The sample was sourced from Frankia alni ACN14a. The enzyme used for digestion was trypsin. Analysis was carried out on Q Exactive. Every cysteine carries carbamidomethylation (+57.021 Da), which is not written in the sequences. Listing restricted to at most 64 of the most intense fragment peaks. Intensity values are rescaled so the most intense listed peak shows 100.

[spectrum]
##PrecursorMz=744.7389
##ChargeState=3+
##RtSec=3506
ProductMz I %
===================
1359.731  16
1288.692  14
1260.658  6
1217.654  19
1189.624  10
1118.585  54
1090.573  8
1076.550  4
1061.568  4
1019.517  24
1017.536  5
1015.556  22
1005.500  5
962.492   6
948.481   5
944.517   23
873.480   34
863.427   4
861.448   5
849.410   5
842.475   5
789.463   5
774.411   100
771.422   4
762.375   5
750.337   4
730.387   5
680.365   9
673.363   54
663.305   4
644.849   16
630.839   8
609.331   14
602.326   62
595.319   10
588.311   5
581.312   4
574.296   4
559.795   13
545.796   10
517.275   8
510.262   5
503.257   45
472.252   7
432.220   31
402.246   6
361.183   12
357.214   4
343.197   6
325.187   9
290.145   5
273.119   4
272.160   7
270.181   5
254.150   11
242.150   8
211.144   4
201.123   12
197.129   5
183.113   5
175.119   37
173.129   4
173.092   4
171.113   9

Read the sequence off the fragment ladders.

The precursor's neutral mass is 2231.195 Da, given m/z 744.7389 and charge 3+.

Starting from water plus a proton (19.018), the y series reads from the C-terminus:
y1 175.119: +156.101 = R
y2 290.145: +115.026 = D
y3 361.183: +71.038 = A
y4 432.220: +71.037 = A
y5 503.257: +71.037 = A
y6 602.326: +99.069 = V
y7 673.363: +71.037 = A
y8 774.411: +101.048 = T
y9 873.480: +99.069 = V
y10 944.517: +71.037 = A
y11 1015.556: +71.039 = A
MH+ exceeds the last y ion by 1216.65, corresponding to residues not identified by this step

b-ion series, N-terminus onward, starting at 1.007 (a proton):
b 270.181: +269.174 = perhaps L/I + R (order unknown)
b 357.214: +87.033 = S
b 789.463: +432.249 = residues not identified by this step
b 1019.517: +230.054 = a gap consistent with D + D
b 1118.585: +99.068 = V
b 1217.654: +99.069 = V
b 1288.692: +71.038 = A
b 1359.731: +71.039 = A

Sequence with mass gaps: <gap 269.174>S<gap 432.249><gap 230.054>VVAAVTAVAAADR.

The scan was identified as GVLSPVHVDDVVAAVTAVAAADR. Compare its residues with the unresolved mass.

269.174 = GVL (calculated 269.174)
432.249 = PVHV (calculated 432.249)
230.054 = DD (calculated 230.054)
Total: 2231.191 Da calculated, 2231.195 Da from the precursor.

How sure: 99%
Peak labels:
- 171.113: VA internal
- 173.092: TA internal
- 173.129: LS-CO internal
- 175.119: y1
- 183.113: LS-H2O internal
- 197.129: PV internal
- 201.123: LS internal
- 242.150: VAA internal
- 254.150: AVT-H2O internal
- 270.181: b3
- 272.160: AVT internal
- 273.119: y2-NH3
- 290.145: y2
- 343.197: AAVT internal
- 357.214: b4
- 361.183: y3
- 432.220: y4
- 503.257: y5
- 510.262: b10++
- 559.795: b11++
- 602.326: y6
- 609.331: b12++
- 644.849: b13++
- 673.363: y7
- 680.365: b14++
- 771.422: b16-H2O++
- 774.411: y8
- 789.463: b8
- 873.480: y9
- 944.517: y10
- 1015.556: y11
- 1019.517: b10
- 1118.585: b11
- 1217.654: b12
- 1288.692: b13
- 1359.731: b14